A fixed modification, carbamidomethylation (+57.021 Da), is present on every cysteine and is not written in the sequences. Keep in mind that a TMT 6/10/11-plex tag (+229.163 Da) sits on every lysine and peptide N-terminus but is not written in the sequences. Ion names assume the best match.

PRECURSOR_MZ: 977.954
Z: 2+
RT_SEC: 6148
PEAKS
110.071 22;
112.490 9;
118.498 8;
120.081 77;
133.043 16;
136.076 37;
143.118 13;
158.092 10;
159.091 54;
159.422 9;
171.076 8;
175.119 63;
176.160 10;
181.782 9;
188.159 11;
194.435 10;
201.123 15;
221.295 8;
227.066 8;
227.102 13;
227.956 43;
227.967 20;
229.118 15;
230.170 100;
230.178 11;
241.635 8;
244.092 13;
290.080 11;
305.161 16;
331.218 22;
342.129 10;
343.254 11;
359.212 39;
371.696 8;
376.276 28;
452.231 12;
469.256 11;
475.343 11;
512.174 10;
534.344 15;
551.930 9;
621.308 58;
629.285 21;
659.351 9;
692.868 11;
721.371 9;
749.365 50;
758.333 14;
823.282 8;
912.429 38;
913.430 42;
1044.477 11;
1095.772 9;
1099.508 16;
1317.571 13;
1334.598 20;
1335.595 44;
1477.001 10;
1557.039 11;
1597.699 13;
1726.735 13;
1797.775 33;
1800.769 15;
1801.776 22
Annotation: y1 = 175.119 | y3 = 469.256 | y4 = 629.285 | y5 = 758.333 | y9 = 1334.598 | b1 = 359.212 | b3 = 621.308 | b4 = 749.365 | b5 = 912.429 | y1-NH3 = 158.092 | y2-NH3 = 305.161 | y3-NH3 = 452.231 | y9-NH3 = 1317.571 | a1 = 331.218 | a4 = 721.371 | VE-CO internal = 201.123 | VE internal = 229.118 | DQ internal = 244.092 | EC internal = 290.080 | F immonium = 120.081 | C(cam) immonium = 133.043 | Y immonium = 136.076 | W immonium = 159.091 | intact tag = 230.170 | b5 isotope = 913.430
Peptide matches:
#1 EFDQYWVECFFR 0.99
Molecular formula: C90[13C]4H124N19[15N]O24S | Cleavages seen: 8 of 11

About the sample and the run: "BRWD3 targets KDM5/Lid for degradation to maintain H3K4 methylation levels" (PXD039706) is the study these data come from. The sample under study is from Drosophila melanogaster. Recorded for this sample: material: embryos; time: 18-24 h after egg laying; extract: anti-HA immunoprecipitation; mixed conditions: BRWD3-HA IP and Oregon-R control IP, 3 replicates each. The digestion used trypsin. Mass spectrometer Orbitrap Fusion, fragmentation HCD.